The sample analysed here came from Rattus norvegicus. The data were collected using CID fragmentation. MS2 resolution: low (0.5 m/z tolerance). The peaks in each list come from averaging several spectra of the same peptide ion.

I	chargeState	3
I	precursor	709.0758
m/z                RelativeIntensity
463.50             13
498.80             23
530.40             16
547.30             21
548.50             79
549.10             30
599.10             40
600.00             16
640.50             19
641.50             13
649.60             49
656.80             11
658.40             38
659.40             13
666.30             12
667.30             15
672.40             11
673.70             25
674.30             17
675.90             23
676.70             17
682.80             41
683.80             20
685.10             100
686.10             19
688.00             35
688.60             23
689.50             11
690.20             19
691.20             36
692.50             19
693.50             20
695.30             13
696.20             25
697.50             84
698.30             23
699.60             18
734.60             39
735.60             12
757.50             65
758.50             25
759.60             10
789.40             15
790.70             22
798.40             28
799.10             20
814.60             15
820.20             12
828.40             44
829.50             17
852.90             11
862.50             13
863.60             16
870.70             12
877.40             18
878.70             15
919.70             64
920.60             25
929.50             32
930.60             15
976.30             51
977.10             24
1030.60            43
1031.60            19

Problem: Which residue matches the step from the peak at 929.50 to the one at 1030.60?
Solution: Gap of 101.10 observed, consistent with residue mass 101.05 for threonine (T).

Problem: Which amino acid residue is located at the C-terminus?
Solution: Arginine [R].

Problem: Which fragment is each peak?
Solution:
463.50 → b8^2+
498.80 → b9^2+
530.40 → y4
547.30 → b4
548.50 → b10^2+
599.10 → b11^2+
649.60 → b12^2+
658.40 → y5
659.40 → y5 M+1
685.10 → b13^2+
734.60 → b14^2+
757.50 → y6
758.50 → y6 M+1
798.40 → b15^2+
828.40 → y7
829.50 → y7 M+1
919.70 → b17^2+
929.50 → y8
930.60 → y8 M+1
976.30 → b18^2+
1030.60 → y9
1031.60 → y9 M+1

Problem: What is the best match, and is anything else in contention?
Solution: FRKDPPLAAVTTAVQELLR - almost certain

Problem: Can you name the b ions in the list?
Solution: b4, b8, b9, b10, b11, b12, b13, b14, b15, b17 and b18.